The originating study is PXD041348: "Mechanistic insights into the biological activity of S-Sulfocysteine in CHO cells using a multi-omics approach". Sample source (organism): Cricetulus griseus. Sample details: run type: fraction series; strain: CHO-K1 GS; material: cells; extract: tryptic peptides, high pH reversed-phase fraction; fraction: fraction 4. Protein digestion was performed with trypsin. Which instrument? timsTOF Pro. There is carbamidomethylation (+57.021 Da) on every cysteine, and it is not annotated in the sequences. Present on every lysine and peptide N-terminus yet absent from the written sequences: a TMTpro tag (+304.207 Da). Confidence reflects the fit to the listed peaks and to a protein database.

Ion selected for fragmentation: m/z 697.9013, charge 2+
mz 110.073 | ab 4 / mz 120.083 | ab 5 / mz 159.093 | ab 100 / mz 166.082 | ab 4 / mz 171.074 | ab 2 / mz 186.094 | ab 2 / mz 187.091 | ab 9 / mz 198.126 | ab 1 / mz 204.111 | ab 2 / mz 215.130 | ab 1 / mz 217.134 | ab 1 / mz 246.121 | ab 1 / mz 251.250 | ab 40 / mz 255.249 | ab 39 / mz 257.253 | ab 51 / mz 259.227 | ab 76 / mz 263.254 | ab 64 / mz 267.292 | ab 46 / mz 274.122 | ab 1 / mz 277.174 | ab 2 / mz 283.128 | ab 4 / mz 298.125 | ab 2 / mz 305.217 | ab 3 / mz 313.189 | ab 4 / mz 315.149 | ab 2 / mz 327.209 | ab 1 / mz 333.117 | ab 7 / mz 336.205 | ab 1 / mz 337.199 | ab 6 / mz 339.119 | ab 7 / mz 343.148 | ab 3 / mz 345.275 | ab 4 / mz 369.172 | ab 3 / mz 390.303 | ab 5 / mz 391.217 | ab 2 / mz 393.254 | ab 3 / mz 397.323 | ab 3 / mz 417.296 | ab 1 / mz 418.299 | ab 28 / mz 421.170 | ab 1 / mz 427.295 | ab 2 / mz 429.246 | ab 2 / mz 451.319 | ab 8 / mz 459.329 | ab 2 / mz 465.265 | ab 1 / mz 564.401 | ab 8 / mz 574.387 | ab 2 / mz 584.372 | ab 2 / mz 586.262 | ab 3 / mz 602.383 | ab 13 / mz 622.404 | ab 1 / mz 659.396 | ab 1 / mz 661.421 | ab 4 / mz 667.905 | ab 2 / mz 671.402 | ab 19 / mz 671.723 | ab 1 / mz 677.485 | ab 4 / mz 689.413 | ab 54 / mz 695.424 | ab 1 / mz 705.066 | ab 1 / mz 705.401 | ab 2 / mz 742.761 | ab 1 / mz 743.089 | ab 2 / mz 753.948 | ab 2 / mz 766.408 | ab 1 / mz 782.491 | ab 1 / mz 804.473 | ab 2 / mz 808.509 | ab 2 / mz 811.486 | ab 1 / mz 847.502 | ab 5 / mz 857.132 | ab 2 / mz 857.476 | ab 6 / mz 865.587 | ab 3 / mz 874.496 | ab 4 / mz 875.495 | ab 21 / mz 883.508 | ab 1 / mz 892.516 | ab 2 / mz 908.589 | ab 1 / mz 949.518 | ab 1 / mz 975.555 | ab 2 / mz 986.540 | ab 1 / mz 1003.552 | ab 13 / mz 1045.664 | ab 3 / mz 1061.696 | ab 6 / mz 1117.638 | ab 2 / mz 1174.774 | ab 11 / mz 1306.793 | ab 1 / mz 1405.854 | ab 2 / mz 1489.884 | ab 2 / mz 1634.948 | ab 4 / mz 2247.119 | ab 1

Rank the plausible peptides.
IPSSWQLLF
ID confidence: 95%

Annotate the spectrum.
- 418.299: b1
- 602.383: b3
- 689.413: b4
- 875.495: b5
- 1003.552: b6
- 584.372: b3-H2O
- 671.402: b4-H2O
- 857.476: b5-H2O
- 390.303: a1
- 574.387: a3
- 661.421: a4
- 847.502: a5
- 975.555: a6
- 586.262: internal PSSWQ
- 120.083: imm. F
- 159.093: imm. W
- 305.217: cleaved tag